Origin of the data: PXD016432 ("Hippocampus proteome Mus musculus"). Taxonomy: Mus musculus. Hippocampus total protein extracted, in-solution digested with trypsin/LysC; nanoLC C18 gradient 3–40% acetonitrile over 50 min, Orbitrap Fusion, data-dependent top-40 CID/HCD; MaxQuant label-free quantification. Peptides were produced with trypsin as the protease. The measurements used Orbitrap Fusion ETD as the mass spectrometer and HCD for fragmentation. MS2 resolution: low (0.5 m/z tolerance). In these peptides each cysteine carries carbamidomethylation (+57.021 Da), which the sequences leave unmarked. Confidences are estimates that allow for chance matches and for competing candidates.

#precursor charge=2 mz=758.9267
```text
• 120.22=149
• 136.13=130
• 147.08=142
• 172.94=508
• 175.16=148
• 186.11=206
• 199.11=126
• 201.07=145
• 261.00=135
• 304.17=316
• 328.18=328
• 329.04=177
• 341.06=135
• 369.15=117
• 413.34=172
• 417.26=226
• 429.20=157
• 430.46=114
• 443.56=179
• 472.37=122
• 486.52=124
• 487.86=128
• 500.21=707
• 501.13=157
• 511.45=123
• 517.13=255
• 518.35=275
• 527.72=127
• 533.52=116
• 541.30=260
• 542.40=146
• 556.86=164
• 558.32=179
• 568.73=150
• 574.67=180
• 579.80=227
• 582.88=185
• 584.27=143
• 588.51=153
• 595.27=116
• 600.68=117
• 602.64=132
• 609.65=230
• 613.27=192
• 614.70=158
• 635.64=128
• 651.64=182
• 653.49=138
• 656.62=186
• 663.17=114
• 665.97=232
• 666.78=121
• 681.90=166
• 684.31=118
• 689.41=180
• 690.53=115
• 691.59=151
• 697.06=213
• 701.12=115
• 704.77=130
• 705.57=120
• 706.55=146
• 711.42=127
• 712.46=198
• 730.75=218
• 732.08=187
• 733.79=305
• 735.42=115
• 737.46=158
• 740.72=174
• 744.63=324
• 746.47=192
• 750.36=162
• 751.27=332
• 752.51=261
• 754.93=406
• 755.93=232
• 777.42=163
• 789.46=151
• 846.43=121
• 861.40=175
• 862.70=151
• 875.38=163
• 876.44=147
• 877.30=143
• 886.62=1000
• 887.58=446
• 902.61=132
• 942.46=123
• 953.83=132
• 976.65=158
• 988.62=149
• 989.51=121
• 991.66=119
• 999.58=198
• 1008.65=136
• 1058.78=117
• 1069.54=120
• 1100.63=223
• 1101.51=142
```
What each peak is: y8 = 886.62, b4-H2O or y9²⁺ = 500.21, b1 = 172.94, y8+i = 887.58, b2 = 304.17, b4 = 518.35, y5 = 541.30, b3 = 417.26, y10 = 1100.63, y9 = 999.58, b5-H2O = 613.27, y7 = 789.46, imm. F = 120.22, y10+i = 1101.51, y1 = 147.08
Rank 1: (carb)-EMLTLPTFPVVVK
Chance of being right: 90%
Modified residues: carbamylation on the N-terminus
Theoretical neutral mass: 1515.8371 Da
Precursor error: +1.2 ppm
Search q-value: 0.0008
From protein: Synapsin-2 (Syn2, Q64332)
Taxon: Mus musculus
Residues the ladder does not order: T7-F8, P9-V12